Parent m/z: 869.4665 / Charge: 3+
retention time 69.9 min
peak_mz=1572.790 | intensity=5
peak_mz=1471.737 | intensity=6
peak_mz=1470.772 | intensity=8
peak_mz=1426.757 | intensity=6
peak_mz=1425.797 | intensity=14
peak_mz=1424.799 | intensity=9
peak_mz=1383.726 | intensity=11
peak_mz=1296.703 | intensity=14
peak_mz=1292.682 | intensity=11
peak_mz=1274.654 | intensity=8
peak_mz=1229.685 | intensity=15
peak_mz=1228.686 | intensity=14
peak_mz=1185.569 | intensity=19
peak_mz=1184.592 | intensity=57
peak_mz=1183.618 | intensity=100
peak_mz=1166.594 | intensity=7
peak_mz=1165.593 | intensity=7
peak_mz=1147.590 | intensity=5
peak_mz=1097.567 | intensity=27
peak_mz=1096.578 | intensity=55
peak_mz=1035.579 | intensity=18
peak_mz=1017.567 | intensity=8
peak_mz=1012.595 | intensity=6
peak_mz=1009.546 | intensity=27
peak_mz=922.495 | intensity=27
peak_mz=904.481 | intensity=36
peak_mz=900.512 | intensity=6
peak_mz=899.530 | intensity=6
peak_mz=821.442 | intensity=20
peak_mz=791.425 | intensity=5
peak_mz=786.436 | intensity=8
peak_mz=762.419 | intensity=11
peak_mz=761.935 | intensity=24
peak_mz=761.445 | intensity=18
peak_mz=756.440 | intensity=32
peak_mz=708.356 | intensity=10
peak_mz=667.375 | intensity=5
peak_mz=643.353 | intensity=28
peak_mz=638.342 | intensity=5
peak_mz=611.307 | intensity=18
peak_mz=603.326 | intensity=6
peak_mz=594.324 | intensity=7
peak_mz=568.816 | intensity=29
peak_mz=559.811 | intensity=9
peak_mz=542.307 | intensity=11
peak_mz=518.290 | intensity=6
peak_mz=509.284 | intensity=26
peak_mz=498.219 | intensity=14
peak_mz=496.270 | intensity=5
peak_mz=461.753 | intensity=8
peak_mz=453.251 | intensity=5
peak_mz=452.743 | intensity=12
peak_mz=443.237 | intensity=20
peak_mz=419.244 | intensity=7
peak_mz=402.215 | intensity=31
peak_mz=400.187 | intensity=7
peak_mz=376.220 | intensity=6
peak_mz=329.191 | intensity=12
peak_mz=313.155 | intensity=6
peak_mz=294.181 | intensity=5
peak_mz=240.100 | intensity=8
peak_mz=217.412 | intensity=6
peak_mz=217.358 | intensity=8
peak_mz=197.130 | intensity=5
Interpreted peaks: 329.191 [y3 +GPR] | 443.237 [y4 +N] | 542.307 [y5 +V] | 643.353 [y6 +T] | 756.440 [y7 +L] | 1009.546 [y10 +D(-18.01)GV] | 1096.578 [y11 +S] | 1183.618 [y12 +S] | 1296.703 [y13 +L] | 1383.726 [y14 +S] | 1470.772 [y15 +S] | 496.270 [b5] | 611.307 [b6 +D] | 708.356 [b7 +P] | 821.442 [b8 +L] | 922.495 [b9 +T] | 1035.579 [b10 +I] | 1165.593 [y12-H2O] | 1166.594 [y12-NH3] | 904.481 [b9-H2O] | 1017.567 [b10-H2O] | 1292.682 [b13-H2O] | 498.219 [int PADVD]
First choice: IPADVDPLTITSSLSSD(-18.01)GVLTVNGPR, strong
Formula: C113H188N30O40
Monoisotopic mass: 2605.3599 Da
Error: +6.8 ppm
Cleavages seen: 17 of 25
Taxon: Homo sapiens
Residues the ladder does not order: I1-V5, D17-V19, G24-R26

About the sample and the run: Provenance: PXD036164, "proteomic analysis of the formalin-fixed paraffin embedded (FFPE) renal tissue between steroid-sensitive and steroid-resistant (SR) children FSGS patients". The analysed material came from Homo sapiens. Recorded for this sample: material: kidney biopsy, formalin-fixed paraffin-embedded; clinical group: focal segmental glomerulosclerosis (children). Proteins were subjected to digestion with trypsin. Data were collected with HCD fragmentation on Q Exactive HF.